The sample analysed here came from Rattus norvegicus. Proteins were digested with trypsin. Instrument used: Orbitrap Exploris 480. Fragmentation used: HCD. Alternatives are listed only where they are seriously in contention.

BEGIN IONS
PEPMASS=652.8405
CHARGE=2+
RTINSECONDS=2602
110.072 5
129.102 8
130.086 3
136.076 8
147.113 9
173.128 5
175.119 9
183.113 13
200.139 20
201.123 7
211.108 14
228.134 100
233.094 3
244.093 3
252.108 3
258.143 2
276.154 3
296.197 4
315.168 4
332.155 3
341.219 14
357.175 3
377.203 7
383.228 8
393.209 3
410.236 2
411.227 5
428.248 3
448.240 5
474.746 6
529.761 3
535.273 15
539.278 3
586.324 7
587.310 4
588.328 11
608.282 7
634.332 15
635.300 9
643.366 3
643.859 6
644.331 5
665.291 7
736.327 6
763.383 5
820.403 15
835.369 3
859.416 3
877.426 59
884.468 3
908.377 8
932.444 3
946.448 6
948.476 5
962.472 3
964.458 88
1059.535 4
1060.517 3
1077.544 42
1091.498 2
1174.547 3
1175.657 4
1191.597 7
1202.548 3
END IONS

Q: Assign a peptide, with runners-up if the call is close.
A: {"LNLSGGEVSATEK": "confident"}

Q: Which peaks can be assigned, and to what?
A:
129.102: y1-18
130.086: y1-17
147.113: y1
173.128: internal LS-28
183.113: internal LS-18
200.139: a2
201.123: internal LS
211.108: b2-17
228.134: b2
244.093: internal GGE
258.143: y2-18
276.154: y2
315.168: internal NLS
341.219: b3
377.203: y3
410.236: b4-18
411.227: b4-17
428.248: b4
448.240: y4
535.273: y5
539.278: y11^2
644.331: parent-17^2
763.383: y7
820.403: y8
859.416: y9-18
877.426: y9
946.448: y10-18
964.458: y10
1059.535: y11-18
1060.517: y11-17
1077.544: y11
1174.547: y12-17
1191.597: y12

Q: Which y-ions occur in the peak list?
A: y1, y2, y3, y4, y5, y7, y8, y9, y10, y11 and y12.

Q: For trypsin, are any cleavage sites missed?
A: Missed cleavages: none.

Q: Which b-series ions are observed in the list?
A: b2, b3 and b4.

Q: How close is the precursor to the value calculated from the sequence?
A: Calculated m/z 652.8383 implies an error of +3.4 ppm.